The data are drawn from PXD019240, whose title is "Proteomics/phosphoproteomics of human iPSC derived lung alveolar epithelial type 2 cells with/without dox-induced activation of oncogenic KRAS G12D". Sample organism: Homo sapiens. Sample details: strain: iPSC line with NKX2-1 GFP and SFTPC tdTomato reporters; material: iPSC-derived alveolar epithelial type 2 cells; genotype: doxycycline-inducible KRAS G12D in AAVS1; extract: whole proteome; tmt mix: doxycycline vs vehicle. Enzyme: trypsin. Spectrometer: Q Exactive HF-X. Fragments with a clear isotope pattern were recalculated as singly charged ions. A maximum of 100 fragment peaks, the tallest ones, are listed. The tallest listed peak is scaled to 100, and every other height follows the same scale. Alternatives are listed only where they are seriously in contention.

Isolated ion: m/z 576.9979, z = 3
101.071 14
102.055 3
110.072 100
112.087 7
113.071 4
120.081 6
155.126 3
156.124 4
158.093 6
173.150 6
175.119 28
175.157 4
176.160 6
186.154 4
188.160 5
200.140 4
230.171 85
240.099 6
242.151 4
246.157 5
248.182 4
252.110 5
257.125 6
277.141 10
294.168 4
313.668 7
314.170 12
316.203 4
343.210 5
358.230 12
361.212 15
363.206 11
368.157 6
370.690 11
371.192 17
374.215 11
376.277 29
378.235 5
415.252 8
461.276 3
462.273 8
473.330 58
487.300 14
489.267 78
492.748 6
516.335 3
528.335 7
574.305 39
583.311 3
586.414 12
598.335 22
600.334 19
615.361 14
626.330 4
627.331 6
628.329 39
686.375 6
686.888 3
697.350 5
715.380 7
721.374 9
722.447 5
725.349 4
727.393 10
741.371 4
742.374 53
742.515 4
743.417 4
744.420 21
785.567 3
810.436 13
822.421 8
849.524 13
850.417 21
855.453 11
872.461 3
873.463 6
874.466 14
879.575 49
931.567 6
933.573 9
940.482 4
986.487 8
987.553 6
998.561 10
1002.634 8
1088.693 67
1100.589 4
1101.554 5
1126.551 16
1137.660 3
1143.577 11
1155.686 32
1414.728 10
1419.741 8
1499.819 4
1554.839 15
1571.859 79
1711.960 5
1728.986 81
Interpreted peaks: 376.277 (y1 +K(+229.16)), 473.330 (y2 +P), 586.414 (y3 +I), 742.515 (y4 +R), 879.575 (y5 +H), 1155.686 (y7 +FE), 358.230 (b1 +(+229.16)-Q), 574.305 (b3 +TD), 721.374 (b4 +F), 850.417 (b5 +E), 1143.577 (b7 +HR), 1126.551 (b7-NH3), 822.421 (a5), 1728.986 (precursor), 101.071 (imm(Q)), 102.055 (imm(E)), 110.072 (imm(H)), 112.087 (imm(R-NH3)), 120.081 (imm(F)), 230.171 (tag ion)
ID: (+229.16)-QTDFEHRIPK(+229.16) (prob. 99%)
Mods: a TMT 6/10/11-plex tag on the N-terminus and a TMT 6/10/11-plex tag on K10; Chemical formula: C72[13C]8H127N19[15N]2O21; Calculated mass: 1727.9724 Da; Precursor mass error: -0.3 ppm; Share of listed intensity explained: 40%; Bond coverage: 8 of 9; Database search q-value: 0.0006; Stretches of unproven order: T2-D3